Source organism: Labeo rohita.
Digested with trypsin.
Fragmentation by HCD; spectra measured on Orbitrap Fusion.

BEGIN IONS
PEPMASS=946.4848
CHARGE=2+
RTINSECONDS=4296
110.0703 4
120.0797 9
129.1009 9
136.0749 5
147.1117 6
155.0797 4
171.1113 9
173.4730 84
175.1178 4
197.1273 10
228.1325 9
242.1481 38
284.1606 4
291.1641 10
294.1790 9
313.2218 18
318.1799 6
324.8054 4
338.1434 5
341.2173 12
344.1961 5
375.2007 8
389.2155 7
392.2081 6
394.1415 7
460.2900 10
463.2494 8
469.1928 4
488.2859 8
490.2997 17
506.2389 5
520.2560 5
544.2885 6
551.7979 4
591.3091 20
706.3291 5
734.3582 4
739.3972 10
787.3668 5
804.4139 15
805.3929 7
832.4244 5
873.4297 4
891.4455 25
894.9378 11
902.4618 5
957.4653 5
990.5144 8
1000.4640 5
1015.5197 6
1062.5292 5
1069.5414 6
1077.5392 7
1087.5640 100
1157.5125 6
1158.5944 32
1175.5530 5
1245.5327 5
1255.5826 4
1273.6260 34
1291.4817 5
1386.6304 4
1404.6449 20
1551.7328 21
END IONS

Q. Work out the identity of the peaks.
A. 147.11 = y1; 291.16 = y3; 392.21 = y4; 463.25 = y5; 591.31 = y7; 804.41 = y10; 891.45 = y11; 990.51 = y12; 1087.56 = y13; 544.29 = y13 2+; 1158.59 = y14; 1273.63 = y15; 1404.64 = y16; 1551.73 = y17; 171.11 = b2; 242.15 = b3; 341.22 = b4; 488.29 = b5; 734.36 = b7; 805.39 = b8; 129.10 = y1-H2O; 873.43 = y11-H2O; 1069.54 = y13-H2O; 787.37 = b8-H2O; 313.22 = a4; 460.29 = a5; 197.13 = int PV; 228.13 = int GAV; 284.16 = int PVS; 318.18 = int AVF; 375.20 = int GAVF; 394.14 = int FMD; 120.08 = imm(F)

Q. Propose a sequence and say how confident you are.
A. LGAVFMDAPVSGGVGAATSGK [secure]